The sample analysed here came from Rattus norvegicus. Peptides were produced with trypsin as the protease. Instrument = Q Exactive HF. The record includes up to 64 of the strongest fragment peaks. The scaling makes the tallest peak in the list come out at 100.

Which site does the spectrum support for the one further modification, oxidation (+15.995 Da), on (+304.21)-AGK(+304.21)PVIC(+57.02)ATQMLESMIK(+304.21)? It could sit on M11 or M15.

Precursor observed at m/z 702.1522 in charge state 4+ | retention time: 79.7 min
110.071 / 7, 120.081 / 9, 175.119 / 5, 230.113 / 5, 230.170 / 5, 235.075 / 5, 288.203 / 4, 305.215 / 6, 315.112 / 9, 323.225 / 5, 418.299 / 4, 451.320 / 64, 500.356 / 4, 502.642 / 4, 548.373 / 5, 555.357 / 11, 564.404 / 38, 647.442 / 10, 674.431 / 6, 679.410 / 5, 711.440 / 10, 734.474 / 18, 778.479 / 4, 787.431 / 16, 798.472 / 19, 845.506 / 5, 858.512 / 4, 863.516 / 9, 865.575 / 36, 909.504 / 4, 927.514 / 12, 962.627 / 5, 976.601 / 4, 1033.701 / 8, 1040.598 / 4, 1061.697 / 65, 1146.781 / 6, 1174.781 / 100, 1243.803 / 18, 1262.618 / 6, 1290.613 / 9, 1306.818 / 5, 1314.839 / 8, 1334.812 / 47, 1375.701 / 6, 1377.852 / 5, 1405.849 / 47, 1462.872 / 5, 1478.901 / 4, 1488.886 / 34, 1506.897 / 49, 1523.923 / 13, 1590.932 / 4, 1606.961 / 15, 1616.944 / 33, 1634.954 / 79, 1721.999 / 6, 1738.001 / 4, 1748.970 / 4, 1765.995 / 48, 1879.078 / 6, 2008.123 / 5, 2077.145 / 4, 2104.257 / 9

M15 is the site: (+304.21)-AGK(+304.21)PVIC(+57.02)ATQMLESM(+15.99)IK(+304.21). When tested against y4 at 798.472, y5 at 927.514 and b11 at 1765.995, the placement at M15 holds and the placement at M11 does not.

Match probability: 99%
Labelled peaks: 230.113 is internal TQ, 235.075 is internal SM(+15.99), 305.215 is tag ion, 451.320 is y1, 564.404 is y2, 647.442 is y3-CH4SO, 711.440 is y3, 734.474 is y4-CH4SO, 798.472 is y4, 863.516 is y5-CH4SO, 865.575 is b3, 909.504 is y5-H2O, 927.514 is y5, 962.627 is b4, 976.601 is y6-CH4SO, 1033.701 is a5, 1040.598 is y6, 1061.697 is b5, 1146.781 is a6, 1174.781 is b6, 1306.818 is a7, 1334.812 is b7, 1377.852 is a8, 1405.849 is b8, 1478.901 is a9, 1488.886 is b9-H2O, 1506.897 is b9, 1606.961 is a10, 1616.944 is b10-H2O, 1634.954 is b10, 1738.001 is a11, 1748.970 is b11-NH3, 1765.995 is b11, 1879.078 is b12, 2008.123 is b13, 2077.145 is b14-H2O